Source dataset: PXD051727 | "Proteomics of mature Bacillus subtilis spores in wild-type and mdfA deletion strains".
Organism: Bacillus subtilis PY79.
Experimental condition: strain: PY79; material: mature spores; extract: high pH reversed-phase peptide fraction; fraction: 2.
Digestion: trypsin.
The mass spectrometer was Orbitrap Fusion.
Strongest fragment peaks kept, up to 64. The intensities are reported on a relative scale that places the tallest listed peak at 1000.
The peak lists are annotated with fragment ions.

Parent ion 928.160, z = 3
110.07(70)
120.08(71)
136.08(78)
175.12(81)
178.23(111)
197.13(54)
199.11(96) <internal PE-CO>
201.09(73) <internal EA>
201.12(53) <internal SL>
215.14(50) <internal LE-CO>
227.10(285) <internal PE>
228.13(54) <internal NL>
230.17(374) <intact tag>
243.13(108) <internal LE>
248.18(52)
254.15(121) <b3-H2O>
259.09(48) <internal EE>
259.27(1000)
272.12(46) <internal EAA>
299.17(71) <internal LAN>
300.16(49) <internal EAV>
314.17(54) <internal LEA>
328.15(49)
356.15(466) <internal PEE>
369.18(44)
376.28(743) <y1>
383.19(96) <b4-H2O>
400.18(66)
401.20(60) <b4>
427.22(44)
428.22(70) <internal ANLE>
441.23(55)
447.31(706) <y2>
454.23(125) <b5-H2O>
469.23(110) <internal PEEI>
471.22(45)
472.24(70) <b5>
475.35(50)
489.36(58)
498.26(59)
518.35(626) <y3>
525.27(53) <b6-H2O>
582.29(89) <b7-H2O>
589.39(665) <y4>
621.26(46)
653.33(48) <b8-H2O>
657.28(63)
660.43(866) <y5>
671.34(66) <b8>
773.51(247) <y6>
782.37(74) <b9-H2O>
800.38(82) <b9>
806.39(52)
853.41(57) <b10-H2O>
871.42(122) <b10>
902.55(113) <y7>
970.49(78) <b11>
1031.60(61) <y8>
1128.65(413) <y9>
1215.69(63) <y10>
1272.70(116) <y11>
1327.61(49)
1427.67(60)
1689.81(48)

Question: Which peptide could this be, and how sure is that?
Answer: ASLEAAGAEAVLANLEGSPEEIAAAAK[TMT6plex]
Estimated probability: 99%

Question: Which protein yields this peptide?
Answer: Uncharacterized sugar epimerase YhfK (yhfK, O07609), residues 39 to 65.

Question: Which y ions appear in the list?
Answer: y1, y2, y3, y4, y5, y6, y7, y8, y9, y10 and y11.

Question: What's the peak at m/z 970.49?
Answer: The peak at m/z 970.49 comes from b11, that is, the first 11 residues (ASLEAAGAEAV), charge 1+.